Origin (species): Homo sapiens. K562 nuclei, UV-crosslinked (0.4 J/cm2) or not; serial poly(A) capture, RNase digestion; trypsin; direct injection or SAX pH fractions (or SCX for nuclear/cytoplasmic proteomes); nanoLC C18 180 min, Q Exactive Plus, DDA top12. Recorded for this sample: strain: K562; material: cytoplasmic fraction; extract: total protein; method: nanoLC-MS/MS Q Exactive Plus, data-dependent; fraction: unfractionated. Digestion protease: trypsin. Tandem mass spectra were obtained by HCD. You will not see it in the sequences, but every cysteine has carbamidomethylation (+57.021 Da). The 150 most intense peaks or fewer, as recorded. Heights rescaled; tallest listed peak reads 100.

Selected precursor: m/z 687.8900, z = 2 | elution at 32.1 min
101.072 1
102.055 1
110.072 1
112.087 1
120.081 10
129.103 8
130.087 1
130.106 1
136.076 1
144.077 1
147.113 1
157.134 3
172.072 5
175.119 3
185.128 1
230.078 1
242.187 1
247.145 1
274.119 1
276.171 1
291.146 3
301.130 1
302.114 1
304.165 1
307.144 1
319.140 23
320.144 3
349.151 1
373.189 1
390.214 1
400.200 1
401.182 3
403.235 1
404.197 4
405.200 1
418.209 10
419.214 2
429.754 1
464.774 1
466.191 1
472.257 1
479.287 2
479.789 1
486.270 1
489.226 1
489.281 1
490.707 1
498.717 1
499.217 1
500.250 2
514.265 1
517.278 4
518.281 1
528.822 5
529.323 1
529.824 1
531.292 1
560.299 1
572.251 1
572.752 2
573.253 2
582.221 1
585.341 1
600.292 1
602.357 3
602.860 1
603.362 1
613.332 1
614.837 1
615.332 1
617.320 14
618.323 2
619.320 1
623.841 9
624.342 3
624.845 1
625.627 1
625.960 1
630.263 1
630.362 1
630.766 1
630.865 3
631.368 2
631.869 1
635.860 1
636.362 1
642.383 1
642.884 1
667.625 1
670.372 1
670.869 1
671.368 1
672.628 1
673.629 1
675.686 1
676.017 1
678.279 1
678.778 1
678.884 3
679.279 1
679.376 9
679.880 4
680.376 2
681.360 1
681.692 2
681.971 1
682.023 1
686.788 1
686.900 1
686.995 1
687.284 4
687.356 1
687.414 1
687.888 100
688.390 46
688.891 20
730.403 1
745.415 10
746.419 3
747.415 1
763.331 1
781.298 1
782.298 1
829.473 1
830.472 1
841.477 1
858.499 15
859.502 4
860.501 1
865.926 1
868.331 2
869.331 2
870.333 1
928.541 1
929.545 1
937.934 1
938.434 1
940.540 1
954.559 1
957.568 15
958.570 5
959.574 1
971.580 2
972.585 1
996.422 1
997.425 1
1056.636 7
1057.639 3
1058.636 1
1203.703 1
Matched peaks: 147.11 -> y1 +K, 307.14 -> y2 +C, 404.20 -> y3 +P, 560.30 -> y4 +R, 617.32 -> y5 +G, 745.42 -> y6 +K, 858.50 -> y7 +L, 429.75 -> y7^2+, 957.57 -> y8 +V, 479.29 -> y8^2+, 1056.64 -> y9 +V, 528.82 -> y9^2+, 1203.70 -> y10 +F, 602.36 -> y10^2+, 630.87 -> y11^2+ +G, 172.07 -> b2 +NG, 319.14 -> b3 +F, 418.21 -> b4 +V, 517.28 -> b5 +V, 630.36 -> b6 +L, 971.58 -> b9 +KGR, 614.84 -> b11^2+ +PC, 129.10 -> y1-H2O, 130.09 -> y1-NH3, 600.29 -> y5-NH3, 841.48 -> y7-NH3, 940.54 -> y8-NH3, 301.13 -> b3-H2O, 302.11 -> b3-NH3, 400.20 -> b4-H2O, 401.18 -> b4-NH3, 500.25 -> b5-NH3, 613.33 -> b6-NH3, 954.56 -> b9-NH3, 144.08 -> a2, 291.15 -> a3, 390.21 -> a4, 489.28 -> a5, 678.88 -> prec-H2O^2+, 679.38 -> prec-NH3^2+, 687.89 -> prec^2+, 242.19 -> internal-LK, 247.15 -> internal-FV, 304.17 -> internal-GFV, 403.24 -> internal-GFVV, 112.09 -> immonium R-NH3, 120.08 -> immonium F, 130.11 -> y1-H2O iso1, 320.14 -> b3 iso1, 405.20 -> y3 iso1, 419.21 -> b4 iso1, 479.79 -> y8^2+ iso1, 518.28 -> b5 iso1, 529.32 -> y9^2+ iso1, 529.82 -> y9^2+ iso2, 602.86 -> y10^2+ iso1, 603.36 -> y10^2+ iso2, 618.32 -> y5 iso1, 631.37 -> y11^2+ iso1, 631.87 -> y11^2+ iso2, 679.88 -> prec-NH3^2+ iso1, 680.38 -> prec-NH3^2+ iso2, 688.39 -> prec^2+ iso1, 688.89 -> prec^2+ iso2, 746.42 -> y6 iso1, 747.42 -> y6 iso2, 859.50 -> y7 iso1, 860.50 -> y7 iso2, 958.57 -> y8 iso1, 959.57 -> y8 iso2, 972.59 -> b9 iso1, 1057.64 -> y9 iso1, 1058.64 -> y9 iso2
Interpretation: NGFVVLKGRPCK
Probability correct: 99%
Other candidates: none
Calculated mass: 1373.7602 Da
Intensity explained: 83%
Bond coverage: 11 of 11
Precursor neutral mass: 1373.765 Da